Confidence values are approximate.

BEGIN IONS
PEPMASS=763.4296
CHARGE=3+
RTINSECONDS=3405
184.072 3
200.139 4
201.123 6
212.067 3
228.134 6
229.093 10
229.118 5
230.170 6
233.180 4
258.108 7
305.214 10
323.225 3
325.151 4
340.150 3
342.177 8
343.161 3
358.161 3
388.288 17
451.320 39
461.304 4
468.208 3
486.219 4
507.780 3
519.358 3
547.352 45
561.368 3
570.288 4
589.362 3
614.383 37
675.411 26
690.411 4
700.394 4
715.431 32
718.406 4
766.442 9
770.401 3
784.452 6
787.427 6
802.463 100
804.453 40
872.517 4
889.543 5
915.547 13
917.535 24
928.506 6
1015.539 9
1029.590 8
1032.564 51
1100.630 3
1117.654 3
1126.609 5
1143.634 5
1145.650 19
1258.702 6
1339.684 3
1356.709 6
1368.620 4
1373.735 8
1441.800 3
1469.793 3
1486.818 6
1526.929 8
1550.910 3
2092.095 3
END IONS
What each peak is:
802.463 → y4
1032.564 → b6
547.352 → b2
804.453 → b4
451.320 → y1
614.383 → y2
715.431 → y3
675.411 → b3
917.535 → b5
1145.650 → b7
915.547 → y5
229.093 → int. NN
305.214 → cleaved tag
1015.539 → b6-NH3
1373.735 → b9
1029.590 → y6
342.177 → int. INN
258.108 → int. QE
784.452 → y4-H2O
201.123 → int. IS
1486.818 → b10
1356.709 → b9-NH3
228.134 → int. IN
787.427 → b11++
229.118 → int. LD
1143.634 → y7
1126.609 → y7-NH3
889.543 → a5
486.219 → int. QELD
200.139 → int. IN-CO
690.411 → int. K(+304.21)QE
358.161 → int. ELD
561.368 → int. K(+304.21)Q
340.150 → int. ELD-H2O
1117.654 → a7
519.358 → a2
1469.793 → b10-NH3
343.161 → int. DIN
507.780 → b6-H2O++
Putative peptide: NK(+304.21)QELDINNISTYK(+304.21) 99%
Calculated monoisotopic mass: 2287.2669 Da
Error: +0.0 ppm
Cleavages seen: 12 of 13
Protein match: Calbindin (Calb1, P07171)
Protein's organism: Rattus norvegicus
Measured neutral mass: 2287.267 Da
Order not shown by the fragments: N1-K2

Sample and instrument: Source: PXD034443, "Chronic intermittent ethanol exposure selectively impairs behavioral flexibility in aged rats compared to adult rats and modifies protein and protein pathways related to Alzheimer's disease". Derived from Rattus norvegicus. Conditions of this sample: material: hippocampus; time: aged (70 weeks old at start); tmt mix: ethanol gavage and water gavage rats; fraction: 24. The digestion used trypsin. The instrument used was Q Exactive HF.